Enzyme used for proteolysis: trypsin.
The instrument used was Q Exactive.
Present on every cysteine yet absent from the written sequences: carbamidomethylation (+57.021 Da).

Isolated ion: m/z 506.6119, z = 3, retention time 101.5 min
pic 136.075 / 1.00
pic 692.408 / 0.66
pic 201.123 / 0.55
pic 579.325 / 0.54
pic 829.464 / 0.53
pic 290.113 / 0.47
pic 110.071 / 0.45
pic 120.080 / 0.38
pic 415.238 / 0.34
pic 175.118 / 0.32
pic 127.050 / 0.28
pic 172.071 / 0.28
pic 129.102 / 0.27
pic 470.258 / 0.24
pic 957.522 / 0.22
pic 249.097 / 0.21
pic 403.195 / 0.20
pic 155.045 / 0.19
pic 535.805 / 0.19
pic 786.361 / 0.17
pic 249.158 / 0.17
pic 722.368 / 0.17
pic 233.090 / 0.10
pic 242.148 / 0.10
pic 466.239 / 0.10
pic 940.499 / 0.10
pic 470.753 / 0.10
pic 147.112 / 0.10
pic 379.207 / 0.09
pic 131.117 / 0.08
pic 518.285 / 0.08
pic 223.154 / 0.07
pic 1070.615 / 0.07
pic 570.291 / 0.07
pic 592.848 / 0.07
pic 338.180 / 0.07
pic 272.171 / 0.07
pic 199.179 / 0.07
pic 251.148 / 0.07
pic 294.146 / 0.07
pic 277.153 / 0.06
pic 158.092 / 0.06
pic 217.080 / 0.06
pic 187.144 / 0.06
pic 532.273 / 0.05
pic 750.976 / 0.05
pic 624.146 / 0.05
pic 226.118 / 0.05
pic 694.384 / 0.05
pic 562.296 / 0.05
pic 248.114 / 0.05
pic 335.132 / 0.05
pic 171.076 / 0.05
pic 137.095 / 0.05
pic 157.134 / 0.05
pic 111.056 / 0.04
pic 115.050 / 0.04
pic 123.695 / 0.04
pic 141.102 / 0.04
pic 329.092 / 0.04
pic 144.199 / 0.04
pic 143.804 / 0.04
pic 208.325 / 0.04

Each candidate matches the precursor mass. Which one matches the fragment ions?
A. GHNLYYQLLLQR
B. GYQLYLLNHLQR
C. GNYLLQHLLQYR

Best fit: C

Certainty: 0.99
Peak assignments:
ion	m/z
immonium Y	136.075
y5+	692.408
y4+	579.325
y6+	829.464
immonium H	110.071
y6++	415.238
y1+	175.118
b2+	172.071
b8++	470.258
y7+	957.522
b2-NH3+	155.045
y8++	535.805
internal YL-CO	249.158
internal LQ	242.148
y3+	466.239
y7-NH3+	940.499
y7-NH3++	470.753
internal LQH	379.207
b9-NH3++	518.285
internal HL-CO	223.154
y8+	1070.615
y2+	338.180
internal HL	251.148
internal YL	277.153
y1-NH3+	158.092
y4-NH3+	562.296
b3+	335.132